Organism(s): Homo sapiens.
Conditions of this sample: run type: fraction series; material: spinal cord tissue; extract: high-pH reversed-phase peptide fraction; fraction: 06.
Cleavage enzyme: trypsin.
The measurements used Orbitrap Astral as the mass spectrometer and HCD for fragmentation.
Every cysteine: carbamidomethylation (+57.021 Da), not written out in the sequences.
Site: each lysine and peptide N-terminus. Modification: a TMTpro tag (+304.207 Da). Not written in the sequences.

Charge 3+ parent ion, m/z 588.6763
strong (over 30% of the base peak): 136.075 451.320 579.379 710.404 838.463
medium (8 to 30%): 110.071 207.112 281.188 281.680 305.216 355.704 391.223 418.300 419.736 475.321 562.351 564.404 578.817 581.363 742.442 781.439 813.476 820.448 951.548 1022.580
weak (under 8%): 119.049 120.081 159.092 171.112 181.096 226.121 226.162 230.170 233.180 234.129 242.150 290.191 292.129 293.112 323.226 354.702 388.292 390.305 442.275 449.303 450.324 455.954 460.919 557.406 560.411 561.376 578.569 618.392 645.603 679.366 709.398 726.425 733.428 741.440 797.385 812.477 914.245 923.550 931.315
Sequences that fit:
1. LYEAGLAYQK: 0.99
Formula: C70[13C]14H132N14[15N]4O22; Monoisotopic mass: 1763.0115 Da; Error: -2.5 ppm; Matched intensity: 69%; Backbone bonds with an ion: 9 of 9; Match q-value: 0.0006; From protein: Leucine--tRNA ligase, mitochondrial (LARS2, Q15031); Observed mass: 1763.007 Da
Peak assignments: 136.075: imm. Y; 171.112: int GL; 226.162: y1^2; 242.150: int AGL; 281.680: y2-NH3^2; 290.191: y2^2; 292.129: int YQ; 293.112: int YE; 305.216: tag ion; 390.305: a1; 418.300: b1; 451.320: y1; 562.351: y2-NH3; 579.379: y2; 581.363: b2; 710.404: b3; 742.442: y3; 781.439: b4; 813.476: y4; 820.448: b5-H2O; 838.463: b5; 923.550: a6; 951.548: b6; 1022.580: b7